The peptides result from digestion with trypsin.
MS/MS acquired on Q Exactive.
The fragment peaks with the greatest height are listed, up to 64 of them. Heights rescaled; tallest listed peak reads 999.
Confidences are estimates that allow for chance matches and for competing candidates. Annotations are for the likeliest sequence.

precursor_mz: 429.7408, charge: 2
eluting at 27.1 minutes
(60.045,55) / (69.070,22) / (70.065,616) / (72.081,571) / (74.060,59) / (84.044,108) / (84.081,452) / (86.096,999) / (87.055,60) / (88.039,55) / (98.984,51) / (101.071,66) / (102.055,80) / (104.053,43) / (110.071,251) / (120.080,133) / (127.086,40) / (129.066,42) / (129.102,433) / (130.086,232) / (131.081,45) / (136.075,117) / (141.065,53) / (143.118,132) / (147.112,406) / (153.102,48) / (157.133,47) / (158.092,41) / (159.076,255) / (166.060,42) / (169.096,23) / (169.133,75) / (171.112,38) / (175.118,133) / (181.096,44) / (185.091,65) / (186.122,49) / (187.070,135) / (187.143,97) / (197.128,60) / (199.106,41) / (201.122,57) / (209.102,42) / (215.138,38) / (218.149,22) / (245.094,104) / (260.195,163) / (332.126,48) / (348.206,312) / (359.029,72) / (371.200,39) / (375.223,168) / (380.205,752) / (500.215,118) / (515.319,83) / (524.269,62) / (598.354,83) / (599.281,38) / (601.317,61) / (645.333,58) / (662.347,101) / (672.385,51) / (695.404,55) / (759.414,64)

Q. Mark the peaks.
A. y1 +K 147.112, y2 +I 260.195, y5 +SPA 515.319, y6 +M[Oxidation] 662.347, y7 +P 759.414, y7++ 380.205, b2 +VP 197.128, b6 599.281, y1-H2O 129.102, y1-NH3 130.086, y6-CH4SO 598.354, y6-NH3 645.333, y7-CH4SO 695.404, y7-CH4SO++ 348.206, y7-H2O++ 371.200, a2 169.133, int(PA) 169.096, int(SP) 185.091, int(PM[Oxidation]) 245.094, int(PM[Oxidation]S) 332.126, int(PM[Oxidation]SPA) 500.215, Imm-S 60.045, Imm-P 70.065, Imm-V 72.081, Imm-K-NH3 84.081, Imm-L/I 86.096, Imm-M 104.053

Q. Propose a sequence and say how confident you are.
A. VPM[Oxidation]SPAIK
How sure: secure

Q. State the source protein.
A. Calcium-transporting ATPase (MEDL_15217, A0A8S3R0W7), residues 443 to 450.